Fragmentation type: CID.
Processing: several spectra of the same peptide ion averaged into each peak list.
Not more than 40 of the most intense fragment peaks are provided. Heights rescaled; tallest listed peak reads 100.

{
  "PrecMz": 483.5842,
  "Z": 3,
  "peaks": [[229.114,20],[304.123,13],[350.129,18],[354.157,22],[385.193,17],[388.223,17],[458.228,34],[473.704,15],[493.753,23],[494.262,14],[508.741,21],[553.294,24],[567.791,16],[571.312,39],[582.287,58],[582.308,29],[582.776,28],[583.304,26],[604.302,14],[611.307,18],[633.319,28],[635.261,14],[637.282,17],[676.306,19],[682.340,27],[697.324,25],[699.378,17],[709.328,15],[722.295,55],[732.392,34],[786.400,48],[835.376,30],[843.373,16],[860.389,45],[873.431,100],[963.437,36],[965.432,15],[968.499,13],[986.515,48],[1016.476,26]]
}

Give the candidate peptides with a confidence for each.
LDSFLSSQLSSHK
Probability correct: 0.99

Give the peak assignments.
229.114  b2+
350.129  internal DSF
385.193  y7-NH3++
458.228  y4+
493.753  y9++
494.262  y9++ M+1
553.294  y5-H2O+
571.312  y5+
682.340  y6-NH3+
699.378  y6+
786.400  y7+
860.389  b8-H2O+
873.431  y8+
968.499  y9-H2O+
986.515  y9+

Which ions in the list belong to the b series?
b2.

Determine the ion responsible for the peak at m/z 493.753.
The ion y9++ accounts for m/z 493.753: the last 9 residues (LSSQLSSHK), charge 2+.

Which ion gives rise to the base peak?
m/z 873.431 corresponds to y8+, i.e. the last 8 residues (SSQLSSHK), charge 1+.

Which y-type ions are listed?
y4, y5, y6, y7, y8 and y9.